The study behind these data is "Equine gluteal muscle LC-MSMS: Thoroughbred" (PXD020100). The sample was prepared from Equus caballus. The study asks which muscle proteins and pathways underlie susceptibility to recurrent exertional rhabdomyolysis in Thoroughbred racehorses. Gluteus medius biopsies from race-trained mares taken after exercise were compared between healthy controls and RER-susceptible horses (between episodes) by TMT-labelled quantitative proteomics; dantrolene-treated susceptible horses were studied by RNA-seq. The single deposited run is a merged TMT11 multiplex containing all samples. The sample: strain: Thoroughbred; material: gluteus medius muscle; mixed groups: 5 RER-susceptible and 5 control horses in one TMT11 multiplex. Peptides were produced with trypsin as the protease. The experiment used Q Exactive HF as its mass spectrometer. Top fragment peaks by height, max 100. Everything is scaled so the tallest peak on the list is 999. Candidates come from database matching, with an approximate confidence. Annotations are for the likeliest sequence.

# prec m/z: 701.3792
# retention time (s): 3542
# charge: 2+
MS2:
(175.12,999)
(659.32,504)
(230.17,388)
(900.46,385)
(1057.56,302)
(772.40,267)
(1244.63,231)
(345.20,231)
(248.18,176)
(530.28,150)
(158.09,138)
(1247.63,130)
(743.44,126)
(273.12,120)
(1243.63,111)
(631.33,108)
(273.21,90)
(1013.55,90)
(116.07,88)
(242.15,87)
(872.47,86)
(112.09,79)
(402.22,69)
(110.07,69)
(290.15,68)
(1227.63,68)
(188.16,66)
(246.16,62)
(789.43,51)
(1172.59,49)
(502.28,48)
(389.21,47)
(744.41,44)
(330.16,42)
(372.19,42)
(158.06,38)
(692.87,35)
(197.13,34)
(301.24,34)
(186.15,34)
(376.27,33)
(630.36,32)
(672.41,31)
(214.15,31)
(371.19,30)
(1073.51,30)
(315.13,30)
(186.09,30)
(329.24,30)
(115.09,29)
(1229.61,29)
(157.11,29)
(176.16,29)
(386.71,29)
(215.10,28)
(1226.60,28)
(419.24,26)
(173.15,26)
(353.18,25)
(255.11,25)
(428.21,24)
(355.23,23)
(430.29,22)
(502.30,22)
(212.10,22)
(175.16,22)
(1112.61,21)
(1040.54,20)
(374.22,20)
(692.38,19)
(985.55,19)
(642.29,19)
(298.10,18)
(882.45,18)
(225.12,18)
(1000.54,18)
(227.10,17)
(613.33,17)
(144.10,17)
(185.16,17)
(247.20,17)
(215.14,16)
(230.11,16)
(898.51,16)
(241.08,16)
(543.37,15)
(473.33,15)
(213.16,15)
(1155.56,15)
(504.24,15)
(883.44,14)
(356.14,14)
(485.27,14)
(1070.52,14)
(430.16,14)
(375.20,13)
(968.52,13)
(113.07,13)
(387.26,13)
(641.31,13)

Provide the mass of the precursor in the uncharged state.
Subtract 1.00728 from the m/z and multiply the result by 2: 1400.744 Da.

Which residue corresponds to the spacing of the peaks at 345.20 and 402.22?
Measured gap 57.02 versus residue mass 57.02: a match to glycine (G).

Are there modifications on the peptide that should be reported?
Yes, specifically a TMT 6/10/11-plex tag on the N-terminus.

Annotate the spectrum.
{"175.12": "y1+", "290.15": "y2+", "389.21": "y3+", "502.30": "y4+", "630.36": "y5+", "743.44": "y6+", "1000.54": "y8+", "1057.56": "y9+", "345.20": "b1+", "402.22": "b2+", "530.28": "b3+", "659.32": "b4+", "772.40": "b5+", "900.46": "b6+", "1013.55": "b7+", "1112.61": "b8+", "1227.63": "b9+", "157.11": "y1-H2O+", "158.09": "y1-NH3+", "273.12": "y2-NH3+", "372.19": "y3-NH3+", "485.27": "y4-NH3+", "613.33": "y5-NH3+", "1040.54": "y9-NH3+", "641.31": "b4-H2O+", "642.29": "b4-NH3+", "882.45": "b6-H2O+", "883.44": "b6-NH3+", "374.22": "a2+", "502.28": "a3+", "631.33": "a4+", "744.41": "a5+", "872.47": "a6+", "985.55": "a7+", "692.38": "parent-H2O++", "692.87": "parent-NH3++", "185.16": "IV-CO internal", "186.09": "GQ internal", "213.16": "IV internal", "214.15": "LQ-CO internal", "215.10": "VD internal", "242.15": "LQ internal", "315.13": "GQE internal", "353.18": "QEL-H2O internal", "355.23": "LQI internal", "371.19": "QEL internal", "428.21": "GQEL internal", "112.09": "R-NH3 immonium", "230.17": "cleaved tag"}

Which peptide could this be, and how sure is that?
(+229.16)-DGQELQIVDR
Probability: 0.99

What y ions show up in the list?
y1, y2, y3, y4, y5, y6, y8 and y9.

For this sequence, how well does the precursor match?
The m/z calculates to 701.3804, so the error is -1.7 ppm.